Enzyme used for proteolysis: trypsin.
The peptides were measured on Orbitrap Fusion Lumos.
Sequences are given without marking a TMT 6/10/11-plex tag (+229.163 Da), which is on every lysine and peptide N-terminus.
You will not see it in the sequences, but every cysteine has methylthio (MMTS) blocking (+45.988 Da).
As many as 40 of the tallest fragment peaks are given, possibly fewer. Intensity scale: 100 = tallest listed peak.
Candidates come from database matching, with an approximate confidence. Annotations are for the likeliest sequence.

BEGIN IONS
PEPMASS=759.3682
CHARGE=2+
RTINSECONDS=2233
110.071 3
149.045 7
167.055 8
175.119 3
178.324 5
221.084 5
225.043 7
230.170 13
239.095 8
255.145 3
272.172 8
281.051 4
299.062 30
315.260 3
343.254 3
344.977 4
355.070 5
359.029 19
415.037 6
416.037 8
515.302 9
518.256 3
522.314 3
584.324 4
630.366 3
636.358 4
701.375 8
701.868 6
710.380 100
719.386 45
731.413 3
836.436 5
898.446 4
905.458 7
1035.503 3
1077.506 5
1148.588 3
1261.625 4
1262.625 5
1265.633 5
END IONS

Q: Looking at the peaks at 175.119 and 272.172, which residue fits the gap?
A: The spacing comes out at 97.053. That corresponds to proline (P), residue mass 97.053.

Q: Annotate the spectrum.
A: 175.119 = y1, 272.172 = y2, 522.314 = y4, 636.358 = y5, 836.436 = y7, 343.254 = b1, 515.302 = b3, 255.145 = y2-NH3, 905.458 = y8-H3PO4, 1077.506 = y10-H3PO4, 584.324 = b4-H3PO4, 898.446 = b7-H3PO4, 1035.503 = b8-H3PO4, 518.256 = b8-H3PO4²⁺, 1148.588 = b9-H3PO4, 315.260 = a1, 710.380 = precursor-H3PO4²⁺, 110.071 = imm(H), 230.170 = tag ion

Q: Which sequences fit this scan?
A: LGDS[+79.9663]AENHLPR
How sure: very high, 99%
Could also be: none close

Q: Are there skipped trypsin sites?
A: No missed cleavages.

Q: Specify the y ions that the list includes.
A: y1, y2, y4, y5 and y7.